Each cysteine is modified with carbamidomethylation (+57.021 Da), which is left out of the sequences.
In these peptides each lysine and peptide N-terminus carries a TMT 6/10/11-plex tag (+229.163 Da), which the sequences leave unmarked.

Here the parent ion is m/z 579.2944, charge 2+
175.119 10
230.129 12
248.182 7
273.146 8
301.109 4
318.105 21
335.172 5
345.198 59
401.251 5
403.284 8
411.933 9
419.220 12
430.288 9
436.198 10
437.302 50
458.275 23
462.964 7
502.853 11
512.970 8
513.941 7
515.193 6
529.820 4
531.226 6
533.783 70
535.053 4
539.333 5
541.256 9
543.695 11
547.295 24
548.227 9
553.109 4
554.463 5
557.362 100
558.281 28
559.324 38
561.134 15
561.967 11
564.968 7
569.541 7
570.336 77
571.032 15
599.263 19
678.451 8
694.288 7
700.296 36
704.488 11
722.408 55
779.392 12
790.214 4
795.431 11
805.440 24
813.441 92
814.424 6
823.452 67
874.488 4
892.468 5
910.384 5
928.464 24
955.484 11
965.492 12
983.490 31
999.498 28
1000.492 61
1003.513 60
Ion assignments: 175.12 -> y1 +R, 436.20 -> y3 +TC, 599.26 -> y4 +Y, 700.30 -> y5 +T, 345.20 -> b1 +D, 458.28 -> b2 +L, 559.32 -> b3 +T, 722.41 -> b4 +Y, 823.45 -> b5 +T, 983.49 -> b6 +C, 805.44 -> b5-H2O, 965.49 -> b6-H2O, 430.29 -> a2, 955.48 -> a6
Possible sequences:
  DLTYTCR (0.99)
Elemental formula: C46[13C]4H81N12[15N]O16S; Precursor error: -0.6 ppm; Intensity explained: 30%; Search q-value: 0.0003; Observed mass: 1156.574 Da

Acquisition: This one is from Homo sapiens. Experimental condition: fraction: 17. The sample was digested using trypsin. Instrument: Orbitrap Fusion Lumos (fragmentation by CID).